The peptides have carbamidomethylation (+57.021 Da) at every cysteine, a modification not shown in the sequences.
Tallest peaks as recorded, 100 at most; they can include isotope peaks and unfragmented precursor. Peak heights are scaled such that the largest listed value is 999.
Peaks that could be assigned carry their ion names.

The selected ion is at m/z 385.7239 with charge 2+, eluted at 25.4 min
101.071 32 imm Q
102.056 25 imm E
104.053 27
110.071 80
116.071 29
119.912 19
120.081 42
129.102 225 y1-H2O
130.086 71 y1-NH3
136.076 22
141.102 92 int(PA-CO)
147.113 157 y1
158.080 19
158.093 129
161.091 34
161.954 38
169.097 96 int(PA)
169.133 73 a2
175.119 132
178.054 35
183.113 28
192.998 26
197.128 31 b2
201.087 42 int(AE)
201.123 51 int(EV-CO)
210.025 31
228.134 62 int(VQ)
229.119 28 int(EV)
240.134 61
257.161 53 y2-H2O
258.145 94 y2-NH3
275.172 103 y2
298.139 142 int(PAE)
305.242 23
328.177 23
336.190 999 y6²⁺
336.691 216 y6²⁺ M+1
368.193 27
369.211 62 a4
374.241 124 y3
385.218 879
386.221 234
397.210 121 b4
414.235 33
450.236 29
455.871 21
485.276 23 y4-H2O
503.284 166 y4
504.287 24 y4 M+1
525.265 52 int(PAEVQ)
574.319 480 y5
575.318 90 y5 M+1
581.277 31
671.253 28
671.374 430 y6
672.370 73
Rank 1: VPAEVQK
Confidence in the match: 0.99
Molecular formula: C34H59N9O11; Mass error: -0.2 ppm; Share of listed intensity explained: 66%; Observed mass: 769.433 Da; Order not fixed by the main ion series: none

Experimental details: The digest was prepared with trypsin. MS/MS on Q Exactive, fragmentation by HCD.